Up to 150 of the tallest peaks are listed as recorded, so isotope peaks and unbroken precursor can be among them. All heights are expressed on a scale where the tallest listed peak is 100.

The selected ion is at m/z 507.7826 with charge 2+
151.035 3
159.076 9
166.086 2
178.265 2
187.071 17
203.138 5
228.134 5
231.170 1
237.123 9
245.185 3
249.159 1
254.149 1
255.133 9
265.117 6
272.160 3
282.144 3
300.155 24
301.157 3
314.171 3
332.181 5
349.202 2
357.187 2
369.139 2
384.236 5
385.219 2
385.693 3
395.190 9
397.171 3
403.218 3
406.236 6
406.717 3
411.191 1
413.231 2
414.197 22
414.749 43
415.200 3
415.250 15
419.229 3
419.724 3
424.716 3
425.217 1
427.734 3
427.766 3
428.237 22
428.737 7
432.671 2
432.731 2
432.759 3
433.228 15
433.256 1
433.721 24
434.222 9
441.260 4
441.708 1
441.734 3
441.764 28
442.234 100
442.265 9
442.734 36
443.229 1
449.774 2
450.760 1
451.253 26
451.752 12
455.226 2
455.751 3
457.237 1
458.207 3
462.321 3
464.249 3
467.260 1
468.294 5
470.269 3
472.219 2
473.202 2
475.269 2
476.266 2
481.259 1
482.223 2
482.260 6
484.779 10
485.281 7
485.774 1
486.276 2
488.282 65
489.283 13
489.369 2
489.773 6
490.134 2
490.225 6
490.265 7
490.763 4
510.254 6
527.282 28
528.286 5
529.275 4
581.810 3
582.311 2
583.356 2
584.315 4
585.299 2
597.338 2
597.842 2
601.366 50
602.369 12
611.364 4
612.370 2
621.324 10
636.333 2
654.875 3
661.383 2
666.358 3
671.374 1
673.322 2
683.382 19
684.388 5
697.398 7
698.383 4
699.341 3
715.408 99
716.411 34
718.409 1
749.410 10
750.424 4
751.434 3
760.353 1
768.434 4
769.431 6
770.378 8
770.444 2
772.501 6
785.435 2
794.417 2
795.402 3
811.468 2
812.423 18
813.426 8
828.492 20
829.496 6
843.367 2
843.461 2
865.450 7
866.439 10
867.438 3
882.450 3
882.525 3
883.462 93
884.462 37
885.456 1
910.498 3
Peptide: DALNIREAI (0.99)
Modifications: none
Calculated mass: 1013.5506 Da
Bond coverage: 7 of 8
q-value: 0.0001
Neutral mass: 1013.551 Da
Annotated peaks:
442.234 b8²⁺
715.408 y6
883.462 b8
488.282 y4
601.366 y5
414.749 y7²⁺
884.462 b8 isotope
442.734 b8²⁺ isotope
716.411 y6 isotope
527.282 b5
300.155 b3
433.721 b8-NH3²⁺
414.197 b4
828.492 y7
683.382 b6
812.423 b7
187.071 b2
433.228 b8-H2O²⁺
415.250 y7²⁺ isotope
489.283 y4 isotope
602.369 y5 isotope
866.439 b8-NH3
434.222 b8-NH3²⁺ isotope
159.076 a2
813.426 b7 isotope
697.398 y6-H2O
865.450 b8-H2O
829.496 y7 isotope
406.236 y7-NH3²⁺
510.254 b5-NH3
203.138 y2
332.181 y3
228.134 internal LN
684.388 b6 isotope
528.286 b5 isotope
384.236 internal NIR
441.260 y8-H2O²⁺
698.383 y6-NH3
470.269 y4-H2O
314.171 y3-H2O
867.438 b8-NH3 isotope
415.200 b4 isotope
666.358 b6-NH3
406.717 b7²⁺
282.144 b3-H2O
272.160 a3
795.402 b7-NH3
301.157 b3 isotope
397.171 b4-NH3
357.187 internal REA
794.417 b7-H2O
811.468 y7-NH3
349.202 y6-H2O²⁺
583.356 y5-H2O

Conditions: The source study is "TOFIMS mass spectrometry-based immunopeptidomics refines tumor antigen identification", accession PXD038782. This one is from Homo sapiens. HLA class I and II immunoaffinity purification (W6/32, Tü39, L243); peptides analysed in technical replicates on nanoElute-timsTOF Pro in PASEF mode with CID, or on Ultimate 3000-Orbitrap Fusion Lumos with CID/HCD, 90 min gradient. Recorded for this sample: extract: HLA ligand immunoaffinity purification; method: Orbitrap Fusion Lumos DDA. A protease was not used on the sample before the peptides were measured. The experiment used CID for fragmentation.